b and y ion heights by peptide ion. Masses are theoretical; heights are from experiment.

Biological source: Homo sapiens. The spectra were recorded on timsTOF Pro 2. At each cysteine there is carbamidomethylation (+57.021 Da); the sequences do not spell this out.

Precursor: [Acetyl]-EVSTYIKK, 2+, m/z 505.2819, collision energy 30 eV
- 275.21|82 (y(2)+)
- 388.29|68 (y(3)+)
- 551.36|11 (y(4)+)
- 652.40|67 (y(5)+)
- 739.43|100 (y(6)+)
- 838.50|31 (y(7)+)

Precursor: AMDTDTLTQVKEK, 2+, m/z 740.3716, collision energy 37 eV
- 276.16|100 (y(2)+)
- 503.32|24 (y(4)+)
- 946.56|51 (y(8)+)
- 1061.58|59 (y(9)+)
- 1162.63|51 (y(10)+)
- 1277.66|59 (y(11)+)

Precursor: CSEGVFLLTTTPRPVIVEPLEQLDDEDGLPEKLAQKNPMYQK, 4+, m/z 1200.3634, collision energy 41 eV
- 434.13|18 (b(4)+)
- 533.20|100 (b(5)+)
- 680.27|37 (b(6)+)
- 793.35|19 (b(7)+)
- 906.44|74 (b(8)+)
- 1007.49|49 (b(9)+)
- 1209.58|49 (b(11)+)
- 1295.13|18 (y(22)++)
- 1400.20|25 (y(24)++)

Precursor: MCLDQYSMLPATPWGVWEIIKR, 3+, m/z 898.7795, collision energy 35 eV
- 292.08|84 (b(2)+)
- 405.16|37 (b(3)+)
- 416.30|30 (y(3)+)
- 520.19|100 (b(4)+)
- 529.38|14 (y(4)+)
- 642.37|54 (y(10)++)
- 648.25|65 (b(5)+)
- 658.42|30 (y(5)+)
- 692.89|15 (y(11)++)
- 776.94|73 (y(13)++)
- 811.31|28 (b(6)+)
- 833.48|62 (y(14)++)
- 844.50|15 (y(6)+)
- 899.00|90 (y(15)++)
- 942.51|15 (y(16)++)
- 1024.05|70 (y(17)++)
- 1029.38|15 (b(8)+)
- 1088.07|39 (y(18)++)
- 1142.47|14 (b(9)+)
- 1145.59|69 (y(19)++)
- 1202.13|39 (y(20)++)
- 1239.52|44 (b(10)+)
- 1283.73|80 (y(10)+)
- 1384.77|37 (y(11)+)
- 1552.86|18 (y(13)+)

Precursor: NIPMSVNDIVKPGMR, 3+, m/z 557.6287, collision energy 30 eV
- 363.18|37 (y(3)+)
- 400.74|8 (y(7)++)
- 458.26|38 (y(8)++)
- 460.23|25 (y(4)+)
- 515.28|27 (y(9)++)
- 564.81|11 (y(10)++)
- 588.33|58 (y(5)+)
- 608.33|100 (y(11)++)
- 673.85|14 (y(12)++)
- 687.40|55 (y(6)+)
- 722.38|29 (y(13)++)
- 800.48|7 (y(7)+)
- 915.51|16 (y(8)+)
- 1029.55|21 (y(9)+)
- 1128.62|7 (y(10)+)
- 1215.65|7 (y(11)+)

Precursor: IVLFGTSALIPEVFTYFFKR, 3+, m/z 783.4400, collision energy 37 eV
- 326.24|77 (b(3)+)
- 473.31|40 (b(4)+)
- 554.30|13 (y(8)++)
- 667.35|16 (y(10)++)
- 789.45|33 (b(8)+)
- 859.47|84 (y(14)++)
- 861.46|99 (y(6)+)
- 909.99|16 (y(15)++)
- 938.50|37 (y(16)++)
- 1008.53|59 (y(7)+)
- 1012.04|77 (y(17)++)
- 1333.69|100 (y(10)+)

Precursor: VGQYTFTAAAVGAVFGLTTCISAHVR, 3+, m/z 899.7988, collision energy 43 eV
- 285.16|35 (b(3)+)
- 285.16|34 (y(5)++)
- 411.25|44 (y(3)+)
- 448.22|23 (b(4)+)
- 482.28|21 (y(4)+)
- 522.77|70 (y(9)++)
- 549.27|35 (b(5)+)
- 569.32|71 (y(5)+)
- 579.31|32 (y(10)++)
- 607.82|57 (y(11)++)
- 681.35|35 (y(12)++)
- 682.40|28 (y(6)+)
- 730.89|21 (y(13)++)
- 794.92|28 (y(15)++)
- 842.43|33 (y(7)+)
- 844.45|42 (y(16)++)
- 868.42|12 (b(8)+)
- 879.97|45 (y(17)++)
- 915.49|21 (y(18)++)
- 943.48|46 (y(8)+)
- 951.01|29 (y(19)++)
- 1001.53|52 (y(20)++)
- 1010.49|27 (b(10)+)
- 1044.53|59 (y(9)+)
- 1075.06|53 (y(21)++)
- 1125.59|11 (y(22)++)
- 1157.61|100 (y(10)+)
- 1166.58|48 (b(12)+)
- 1207.12|13 (y(23)++)
- 1214.63|53 (y(11)+)
- 1237.62|49 (b(13)+)
- 1299.66|20 (y(25)++)
- 1336.69|21 (b(14)+)
- 1361.70|10 (y(12)+)
- 1460.77|40 (y(13)+)
- 1531.80|11 (y(14)+)
- 1588.83|11 (y(15)+)